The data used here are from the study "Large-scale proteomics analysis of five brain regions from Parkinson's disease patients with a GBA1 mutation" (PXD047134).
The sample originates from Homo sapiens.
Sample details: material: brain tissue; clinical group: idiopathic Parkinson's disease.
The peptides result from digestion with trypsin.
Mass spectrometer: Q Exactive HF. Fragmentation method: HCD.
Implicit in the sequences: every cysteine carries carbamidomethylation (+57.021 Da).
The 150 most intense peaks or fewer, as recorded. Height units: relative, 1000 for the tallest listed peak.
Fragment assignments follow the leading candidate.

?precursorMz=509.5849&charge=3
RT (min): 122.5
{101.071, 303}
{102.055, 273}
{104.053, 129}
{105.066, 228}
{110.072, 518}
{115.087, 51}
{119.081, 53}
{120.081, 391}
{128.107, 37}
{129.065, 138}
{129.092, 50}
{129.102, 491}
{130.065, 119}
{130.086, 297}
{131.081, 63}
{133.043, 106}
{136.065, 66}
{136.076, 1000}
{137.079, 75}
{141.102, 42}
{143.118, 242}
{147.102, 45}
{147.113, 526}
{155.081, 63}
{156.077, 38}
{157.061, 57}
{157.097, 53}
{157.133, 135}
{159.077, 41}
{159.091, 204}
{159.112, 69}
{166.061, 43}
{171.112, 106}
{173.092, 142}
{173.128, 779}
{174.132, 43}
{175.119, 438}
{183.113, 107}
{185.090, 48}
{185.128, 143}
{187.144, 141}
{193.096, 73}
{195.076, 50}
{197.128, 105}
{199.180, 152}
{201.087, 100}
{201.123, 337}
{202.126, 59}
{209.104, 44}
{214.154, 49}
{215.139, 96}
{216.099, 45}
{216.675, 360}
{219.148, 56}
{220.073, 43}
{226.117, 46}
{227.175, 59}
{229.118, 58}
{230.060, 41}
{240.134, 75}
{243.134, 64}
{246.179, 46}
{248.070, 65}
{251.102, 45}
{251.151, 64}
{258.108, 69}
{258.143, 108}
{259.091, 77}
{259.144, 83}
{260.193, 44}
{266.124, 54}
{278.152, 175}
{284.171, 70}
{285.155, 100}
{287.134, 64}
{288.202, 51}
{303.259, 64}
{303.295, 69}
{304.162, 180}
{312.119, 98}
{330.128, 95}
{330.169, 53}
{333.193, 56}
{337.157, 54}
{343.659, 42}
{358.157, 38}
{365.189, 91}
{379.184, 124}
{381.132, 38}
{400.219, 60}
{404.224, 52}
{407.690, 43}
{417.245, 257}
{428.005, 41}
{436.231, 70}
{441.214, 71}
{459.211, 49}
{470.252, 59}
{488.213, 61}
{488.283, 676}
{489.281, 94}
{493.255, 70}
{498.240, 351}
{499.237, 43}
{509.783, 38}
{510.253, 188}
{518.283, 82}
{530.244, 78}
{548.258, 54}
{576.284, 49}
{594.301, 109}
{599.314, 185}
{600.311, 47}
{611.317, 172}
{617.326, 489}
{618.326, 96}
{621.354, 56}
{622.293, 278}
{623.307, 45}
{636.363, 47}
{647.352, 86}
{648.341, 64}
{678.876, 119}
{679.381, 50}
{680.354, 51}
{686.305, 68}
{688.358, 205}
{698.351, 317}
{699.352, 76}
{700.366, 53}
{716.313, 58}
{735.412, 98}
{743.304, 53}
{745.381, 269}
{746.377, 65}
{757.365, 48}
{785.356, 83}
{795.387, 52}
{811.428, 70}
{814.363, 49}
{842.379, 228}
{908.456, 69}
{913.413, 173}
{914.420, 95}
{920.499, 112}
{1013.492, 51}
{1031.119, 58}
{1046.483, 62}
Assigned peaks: 147.113 = y1 +K; 278.152 = y2 +M; 441.214 = y3 +Y; 498.240 = y4 +G; 611.317 = y5 +L; 698.351 = y6 +S; 811.428 = y7 +L; 201.123 = b2 +TV; 330.169 = b3 +E; 459.211 = b4 +E; 530.244 = b5 +A; 716.313 = b7 +AD; 129.102 = y1-18; 130.086 = y1-17; 594.301 = y5-17; 680.354 = y6-18; 908.456 = y8-18; 183.113 = b2-18; 173.128 = a2; 240.134 = int. SLG-18; 258.108 = int. AAD; 258.143 = int. SLG; 312.119 = int. EEA-18; 330.128 = int. EEA; 358.157 = int. VEE; 102.055 = imm(E); 104.053 = imm(M); 136.076 = imm(Y); 137.079 = imm(Y)+i; 174.132 = a2+i; 202.126 = b2+i; 699.352 = y6+i
Suggested sequence: TVEEAADLSLGYMK
Probability correct: 0.99
Elemental formula: C66H107N15O24S | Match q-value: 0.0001 | Protein: Isoaspartyl peptidase/L-asparaginase (ASRGL1, Q7L266) | Location: 243-256 | Species: Homo sapiens | Order taken from the database: T1-V2, A6-D7